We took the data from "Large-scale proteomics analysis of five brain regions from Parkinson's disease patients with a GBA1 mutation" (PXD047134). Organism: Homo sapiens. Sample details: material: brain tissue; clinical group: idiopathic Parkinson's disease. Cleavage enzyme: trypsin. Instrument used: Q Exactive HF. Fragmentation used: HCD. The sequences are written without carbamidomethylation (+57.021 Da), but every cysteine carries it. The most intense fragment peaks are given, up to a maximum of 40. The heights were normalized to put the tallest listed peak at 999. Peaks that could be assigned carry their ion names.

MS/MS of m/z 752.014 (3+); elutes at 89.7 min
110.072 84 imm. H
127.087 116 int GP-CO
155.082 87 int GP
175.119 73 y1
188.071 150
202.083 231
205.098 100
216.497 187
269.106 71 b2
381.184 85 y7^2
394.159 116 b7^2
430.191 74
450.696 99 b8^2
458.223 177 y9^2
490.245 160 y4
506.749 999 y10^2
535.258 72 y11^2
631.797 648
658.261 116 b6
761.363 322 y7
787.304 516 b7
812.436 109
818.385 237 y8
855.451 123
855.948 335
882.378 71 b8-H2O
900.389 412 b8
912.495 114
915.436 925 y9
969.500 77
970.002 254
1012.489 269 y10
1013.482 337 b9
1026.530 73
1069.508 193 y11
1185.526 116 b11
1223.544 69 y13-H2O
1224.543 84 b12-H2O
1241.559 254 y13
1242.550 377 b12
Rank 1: HMSSSQELLGDGPPGPSSPMSR
How sure: 0.99
Other candidates: none close
PTMs: none | Elemental formula: C92H148N28O34S2 | Intensity explained: 72% | Cleavages seen: 12 of 21 | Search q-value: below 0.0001 | From protein: Caskin-1 (CASKIN1, Q8WXD9) | Protein positions: 702-723 | Organism: Homo sapiens | Neutral mass: 2253.020 Da | Residues whose order the peaks leave open: H1-M2, S3-Q6, G10-D11, P16-S18, P19-S21